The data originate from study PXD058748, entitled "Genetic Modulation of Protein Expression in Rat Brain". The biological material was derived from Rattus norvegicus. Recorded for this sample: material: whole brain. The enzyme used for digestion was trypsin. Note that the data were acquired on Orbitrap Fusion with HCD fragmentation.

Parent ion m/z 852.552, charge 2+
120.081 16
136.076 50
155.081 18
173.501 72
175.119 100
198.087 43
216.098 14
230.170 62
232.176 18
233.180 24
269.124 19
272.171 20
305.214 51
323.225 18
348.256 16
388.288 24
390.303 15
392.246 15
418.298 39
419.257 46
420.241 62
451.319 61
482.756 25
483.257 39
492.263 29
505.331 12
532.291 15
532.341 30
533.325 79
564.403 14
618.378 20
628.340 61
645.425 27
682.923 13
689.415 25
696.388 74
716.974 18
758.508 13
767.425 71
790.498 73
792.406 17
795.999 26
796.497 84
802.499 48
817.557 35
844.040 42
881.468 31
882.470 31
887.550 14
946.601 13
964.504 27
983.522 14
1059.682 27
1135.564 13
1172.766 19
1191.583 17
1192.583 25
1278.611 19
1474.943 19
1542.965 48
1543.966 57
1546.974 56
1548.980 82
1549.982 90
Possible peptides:
1. [+304.2071]-NLILELK[+304.2071]PR, 0.99
Modified residues: a TMTpro tag on the N-terminus and a TMTpro tag on K7
Chemical formula: C66[13C]14H140N16[15N]4O19
Monoisotopic mass: 1703.0955 Da
Bonds covered: 7 of 8
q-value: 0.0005
From protein: Unconventional myosin-Va (Myo5a, Q9QYF3)
Residues: 1463-1471
Organism: Rattus norvegicus
Neutral mass: 1703.089 Da
Order taken from the database: L6-K7
Marked peaks:
175.12 y1
272.17 y2
305.21 intact tag
419.26 b1
532.34 b2
645.43 b3
716.97 b7++
758.51 b4
817.56 y4
844.04 prec-NH3++
887.55 b5
946.60 y5
1059.68 y6
1172.77 y7